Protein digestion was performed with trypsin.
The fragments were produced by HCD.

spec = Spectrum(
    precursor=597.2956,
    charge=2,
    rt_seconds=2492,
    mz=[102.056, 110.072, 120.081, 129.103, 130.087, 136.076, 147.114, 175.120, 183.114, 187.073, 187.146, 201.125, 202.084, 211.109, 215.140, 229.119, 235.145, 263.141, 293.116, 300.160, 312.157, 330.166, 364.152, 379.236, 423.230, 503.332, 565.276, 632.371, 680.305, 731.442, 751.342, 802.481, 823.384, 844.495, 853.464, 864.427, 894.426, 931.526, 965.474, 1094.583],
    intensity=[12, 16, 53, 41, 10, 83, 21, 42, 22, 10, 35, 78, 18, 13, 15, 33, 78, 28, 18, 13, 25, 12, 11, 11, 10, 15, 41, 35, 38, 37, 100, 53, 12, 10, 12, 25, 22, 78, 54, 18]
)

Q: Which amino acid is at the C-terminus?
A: The residue is arginine (R).

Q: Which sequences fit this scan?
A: EVTIADFNER
Match probability: 99%

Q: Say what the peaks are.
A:
  175.120 y1
  565.276 y4
  680.305 y5
  751.342 y6
  864.427 y7
  965.474 y8
  229.119 b2
  330.166 b3
  211.109 b2-H2O
  312.157 b3-H2O
  102.056 a1
  201.125 a2
  187.073 internal-AD
  187.146 internal-TI-CO
  215.140 internal-TI
  120.081 Imm-F